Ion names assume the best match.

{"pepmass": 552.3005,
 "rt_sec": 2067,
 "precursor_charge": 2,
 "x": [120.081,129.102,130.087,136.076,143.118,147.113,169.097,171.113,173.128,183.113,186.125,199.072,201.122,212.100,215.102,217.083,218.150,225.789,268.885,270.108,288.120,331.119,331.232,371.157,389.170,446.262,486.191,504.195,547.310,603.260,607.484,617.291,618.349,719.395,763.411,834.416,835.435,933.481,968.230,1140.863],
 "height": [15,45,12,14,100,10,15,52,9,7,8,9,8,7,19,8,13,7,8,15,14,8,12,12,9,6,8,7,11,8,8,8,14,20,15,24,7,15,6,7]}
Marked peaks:
| m/z | ion |
|---|---|
| 147.113 | y1 |
| 218.150 | y2 |
| 331.232 | y3 |
| 446.262 | y4 |
| 547.310 | y5 |
| 618.349 | y6 |
| 719.395 | y7 |
| 834.416 | y8 |
| 933.481 | y9 |
| 171.113 | b2 |
| 129.102 | y1-H2O |
| 130.087 | y1-NH3 |
| 201.122 | y2-NH3 |
| 143.118 | a2 |
| 199.072 | DT-H2O internal |
| 215.102 | VD internal |
| 217.083 | DT internal |
| 270.108 | DTA-H2O internal |
| 288.120 | DTA internal |
| 389.170 | DTAT internal |
Proposed peptide: AVVDTATDLAK
ID confidence: 0.99
Modifications: none
Elemental formula: C47H82N12O18
Explained intensity: 69%
Bonds covered: 9 of 10
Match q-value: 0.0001
Precursor neutral mass: 1102.586 Da

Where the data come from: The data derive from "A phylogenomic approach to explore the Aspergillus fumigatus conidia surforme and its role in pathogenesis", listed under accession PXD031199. Digested with trypsin. Acquisition was done on Q Exactive HF.